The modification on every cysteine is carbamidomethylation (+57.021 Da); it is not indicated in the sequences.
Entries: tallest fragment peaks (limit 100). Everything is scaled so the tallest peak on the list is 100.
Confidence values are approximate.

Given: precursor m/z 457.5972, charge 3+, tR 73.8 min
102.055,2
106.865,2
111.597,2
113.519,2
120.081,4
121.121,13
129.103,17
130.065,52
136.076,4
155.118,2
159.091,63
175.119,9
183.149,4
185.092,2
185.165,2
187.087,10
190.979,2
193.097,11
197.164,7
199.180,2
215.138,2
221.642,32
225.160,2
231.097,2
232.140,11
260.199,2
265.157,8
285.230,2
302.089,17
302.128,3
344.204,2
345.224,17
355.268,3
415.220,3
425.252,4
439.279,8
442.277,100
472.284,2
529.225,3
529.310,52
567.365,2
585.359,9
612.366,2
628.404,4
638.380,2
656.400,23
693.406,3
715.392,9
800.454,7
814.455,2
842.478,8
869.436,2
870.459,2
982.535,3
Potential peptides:
1. KIITEAWSPLGR, almost certain
PTMs: none | Calculated mass: 1369.7718 Da | Matched intensity: 65% | Backbone bonds with an ion: 8 of 11 | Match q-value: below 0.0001 | Precursor neutral mass: 1369.770 Da | Residues whose order the peaks leave open: K1-I3, T4-E5
Fragment matches:
y(1) +R 175.119
y(2) +G 232.140
y(3) +L 345.224
y(4) +P 442.277
y(4)^2 221.642
y(5) +S 529.310
y(5)^2 265.157
y(6) +W 715.392
b(3) +KII 355.268
b(5) +TE 585.359
b(6) +A 656.400
b(7) +W 842.478
y(4)-17 425.252
b(2)-17 225.160
b(6)-18 638.380
a(6) 628.404
int SP 185.092
int IT 215.138
int TE 231.097
int ITEA 415.220
immonium E 102.055
immonium W 159.091

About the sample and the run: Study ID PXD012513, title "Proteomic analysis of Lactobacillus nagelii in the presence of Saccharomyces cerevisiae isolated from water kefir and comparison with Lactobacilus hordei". Experimental condition: organism: Liquorilactobacillus hordei; strain: TMW 1.1822; material: whole culture cells; treatment: none (single culture); time: 10 hour; medium: water kefir medium. Digestion of the proteins employed trypsin. Setup: Q Exactive HF, HCD.